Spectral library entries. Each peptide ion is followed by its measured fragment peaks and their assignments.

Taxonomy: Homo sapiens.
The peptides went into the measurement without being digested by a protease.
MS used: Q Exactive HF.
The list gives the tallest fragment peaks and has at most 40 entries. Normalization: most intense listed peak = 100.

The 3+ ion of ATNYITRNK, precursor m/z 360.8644
(83.061; 17)
(83.696; 20)
(84.081; 69) (immonium K-17)
(86.097; 75) (immonium L/I)
(87.056; 15) (immonium N)
(100.076; 63)
(104.053; 12)
(110.060; 18)
(110.072; 14)
(120.081; 8)
(127.087; 14)
(129.066; 12)
(129.103; 46) (y1-18)
(130.762; 8)
(130.773; 18)
(130.788; 10)
(136.076; 70) (immonium Y)
(145.097; 46) (a2)
(147.113; 16) (y1)
(167.082; 16)
(173.092; 21) (b2)
(175.072; 18)
(185.081; 15)
(199.181; 14)
(216.098; 31) (internal TN)
(226.082; 11)
(233.093; 9)
(249.160; 15)
(250.119; 57) (internal NY-28)
(278.114; 14) (internal NY)
(317.118; 11)
(390.209; 17)
(399.361; 24)
(501.279; 12) (y4-17)
(503.293; 14)
(518.304; 94) (y4)
(614.357; 8) (y5-17)
(631.389; 100) (y5)
(794.451; 38) (y6)
(804.439; 10)
Match probability: 99%

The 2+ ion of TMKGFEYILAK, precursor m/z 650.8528
(101.071; 4)
(118.123; 3)
(120.081; 13) (immonium F)
(123.081; 6)
(129.103; 100) (y1-18)
(130.086; 9) (y1-17)
(130.767; 10)
(130.781; 14)
(130.793; 6)
(133.086; 8)
(147.113; 16) (y1)
(157.097; 31)
(200.139; 4) (y2-18)
(205.101; 23) (a2)
(209.065; 8)
(218.150; 15) (y2)
(219.136; 10)
(233.096; 5) (b2)
(271.144; 13)
(295.085; 3)
(331.234; 11) (y3)
(444.319; 4) (y4)
(497.208; 3)
(523.124; 5)
(535.309; 4)
(607.382; 4) (y5)
(610.286; 9)
(615.228; 3)
(736.421; 6) (y6)
(738.381; 7)
(851.469; 6)
(857.383; 10) (b7)
(863.561; 4)
(873.510; 4)
(883.489; 6) (y7)
(922.499; 8) (y8-18)
(940.514; 64) (y8)
(970.467; 10) (b8)
(1068.615; 33) (y9)
(1069.603; 15)
Match probability: 99%

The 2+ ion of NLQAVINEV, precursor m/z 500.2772
(70.066; 9)
(72.082; 64) (immonium V)
(83.689; 18)
(83.696; 25)
(83.703; 8)
(84.045; 8) (immonium E-18)
(84.082; 10)
(86.097; 100) (immonium L/I)
(87.056; 8) (a1)
(88.040; 9)
(89.061; 5)
(101.072; 10) (immonium Q)
(102.056; 19) (immonium E)
(105.176; 5)
(118.087; 27) (y1)
(129.103; 13)
(130.757; 5)
(130.764; 6)
(130.776; 37)
(130.788; 12)
(137.372; 5)
(185.166; 21) (internal VI-28)
(199.181; 9)
(200.140; 28) (a2)
(210.753; 6)
(211.109; 5) (b2-17)
(213.160; 8) (internal VI)
(228.135; 15) (b2)
(229.119; 13) (y2-18)
(244.094; 13) (internal NE)
(280.130; 5)
(299.172; 5) (internal QAV)
(356.195; 6) (b3)
(427.231; 22) (b4)
(523.083; 7)
(523.121; 8)
(526.299; 11) (b5)
(534.299; 6)
(822.074; 7)
(851.140; 7)
Match probability: 99%

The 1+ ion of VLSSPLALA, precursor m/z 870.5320
(130.767; 9)
(130.781; 22)
(133.086; 7)
(211.145; 7) (internal PL)
(282.183; 26) (internal PLA)
(369.214; 16) (b4-18)
(381.251; 6)
(387.226; 6) (b4)
(395.267; 25) (internal PLAL)
(438.235; 17)
(456.246; 10)
(466.268; 7) (b5-18)
(482.299; 7)
(484.278; 10) (b5)
(484.314; 100) (y5)
(494.335; 15)
(533.310; 10)
(537.304; 20)
(551.321; 24)
(555.316; 7)
(569.330; 18)
(571.346; 13) (y6)
(579.354; 9) (b6-18)
(597.362; 15) (b6)
(607.420; 13)
(623.378; 9)
(632.378; 22)
(633.364; 6)
(640.402; 6) (a7)
(650.391; 61) (b7-18)
(658.378; 7) (y7)
(664.405; 6)
(668.401; 51) (b7)
(694.452; 6)
(713.442; 31)
(713.942; 78)
(714.443; 74)
(745.463; 10)
(763.475; 27) (b8-18)
(781.485; 37) (b8)
Match probability: 99%